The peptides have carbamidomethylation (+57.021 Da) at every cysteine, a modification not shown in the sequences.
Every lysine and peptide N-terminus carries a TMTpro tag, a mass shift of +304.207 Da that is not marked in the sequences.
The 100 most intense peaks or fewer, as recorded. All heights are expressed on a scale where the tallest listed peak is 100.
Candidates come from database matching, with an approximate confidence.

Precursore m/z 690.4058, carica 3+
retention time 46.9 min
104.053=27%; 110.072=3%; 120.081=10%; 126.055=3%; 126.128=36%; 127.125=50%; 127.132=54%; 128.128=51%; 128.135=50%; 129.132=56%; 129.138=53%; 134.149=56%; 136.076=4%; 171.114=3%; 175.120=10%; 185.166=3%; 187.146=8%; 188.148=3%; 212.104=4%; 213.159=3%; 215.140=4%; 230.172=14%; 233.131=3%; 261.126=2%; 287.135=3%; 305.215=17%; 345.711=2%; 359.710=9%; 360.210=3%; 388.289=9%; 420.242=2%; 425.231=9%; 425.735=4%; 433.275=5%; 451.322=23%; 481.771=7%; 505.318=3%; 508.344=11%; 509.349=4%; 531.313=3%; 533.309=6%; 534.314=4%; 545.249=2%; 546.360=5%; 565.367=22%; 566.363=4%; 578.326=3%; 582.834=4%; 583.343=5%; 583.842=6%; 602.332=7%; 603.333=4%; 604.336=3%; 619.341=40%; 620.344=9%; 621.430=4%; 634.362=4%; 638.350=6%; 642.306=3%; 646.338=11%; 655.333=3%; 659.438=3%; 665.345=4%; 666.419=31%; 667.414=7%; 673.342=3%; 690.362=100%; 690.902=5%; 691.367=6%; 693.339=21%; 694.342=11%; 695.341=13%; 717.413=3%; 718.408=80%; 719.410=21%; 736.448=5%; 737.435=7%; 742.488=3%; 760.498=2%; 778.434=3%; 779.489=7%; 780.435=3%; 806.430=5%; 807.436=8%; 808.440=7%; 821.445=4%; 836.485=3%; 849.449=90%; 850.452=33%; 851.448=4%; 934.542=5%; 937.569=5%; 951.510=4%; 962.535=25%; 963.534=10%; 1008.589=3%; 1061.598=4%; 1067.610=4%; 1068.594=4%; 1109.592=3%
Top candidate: QADVMIVAGTLTNK
Confidence: very strong, 99%
Modifications: only the fixed ones
Elemental formula: C78[13C]14H159N19[15N]4O27S
Monoisotopic mass: 2068.1848 Da
Error: +5.2 ppm
Matched intensity: 66%
Bond coverage: 10 of 13
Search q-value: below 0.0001
Precursor neutral mass: 2068.196 Da
Peak labels: M immonium (104.053), tag reporter (126.128), tag reporter (127.125), tag reporter (127.132), tag reporter (128.128), tag reporter (128.135), tag reporter (129.132), tag reporter (129.138), tag reporter (134.149), int VA (171.114), int IV-CO (185.166), int TL-CO (187.146), int TL-CO isotope (188.148), int IV (213.159), int TL (215.140), intact tag (305.215), b1 (433.275), y1 (451.322), y2 (565.367), b3 (619.341), b3 isotope (620.344), y3 (666.419), b4 (718.408), b4 isotope (719.410), b5 (849.449), b5 isotope (850.452), b5 2nd isotope (851.448), a6 (934.542), y6 (937.569), b6 (962.535), b6 isotope (963.534), b7 (1061.598)

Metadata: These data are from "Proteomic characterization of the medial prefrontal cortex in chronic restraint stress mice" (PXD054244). Sample organism: Mus musculus. Sample details: material: medial prefrontal cortex. Digestion protease: trypsin. Source instrument: Orbitrap Fusion Lumos.